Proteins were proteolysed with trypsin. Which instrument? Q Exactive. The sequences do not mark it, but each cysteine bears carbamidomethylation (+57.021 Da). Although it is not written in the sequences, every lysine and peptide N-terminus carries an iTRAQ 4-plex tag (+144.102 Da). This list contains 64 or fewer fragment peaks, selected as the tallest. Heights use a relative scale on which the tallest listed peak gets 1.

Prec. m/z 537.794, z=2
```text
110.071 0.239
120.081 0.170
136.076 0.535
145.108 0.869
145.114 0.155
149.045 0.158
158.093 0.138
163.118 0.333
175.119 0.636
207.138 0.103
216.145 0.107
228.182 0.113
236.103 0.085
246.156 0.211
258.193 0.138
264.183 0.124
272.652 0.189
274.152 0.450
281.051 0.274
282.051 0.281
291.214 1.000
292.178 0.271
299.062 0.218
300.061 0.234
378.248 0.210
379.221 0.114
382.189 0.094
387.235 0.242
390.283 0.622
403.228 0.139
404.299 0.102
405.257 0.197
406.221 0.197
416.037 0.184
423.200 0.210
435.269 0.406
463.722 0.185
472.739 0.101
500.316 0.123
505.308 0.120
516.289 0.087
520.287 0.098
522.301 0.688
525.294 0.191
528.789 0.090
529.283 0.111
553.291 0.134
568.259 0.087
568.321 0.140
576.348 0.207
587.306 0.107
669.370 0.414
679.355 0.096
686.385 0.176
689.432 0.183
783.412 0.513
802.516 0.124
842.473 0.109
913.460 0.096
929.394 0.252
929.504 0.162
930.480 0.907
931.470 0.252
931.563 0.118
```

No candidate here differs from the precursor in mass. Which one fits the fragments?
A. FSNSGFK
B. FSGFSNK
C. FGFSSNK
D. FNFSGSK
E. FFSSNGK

D. b and y ions matched to peaks: 3 for A, 4 for B, 4 for C, 9 for D and 3 for E.

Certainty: 99%
Fragment ions: y1 +K at 291.214, y2 +S at 378.248, y3 +G at 435.269, y4 +S at 522.301, y5 +F at 669.370, y6 +N at 783.412, b1 +F at 292.178, b2 +N at 406.221, b3 +F at 553.291, a1 at 264.183, a3 at 525.294, precursor-H2O(2+) at 528.789, precursor-NH3(2+) at 529.283, Imm-F at 120.081, intact tag at 145.108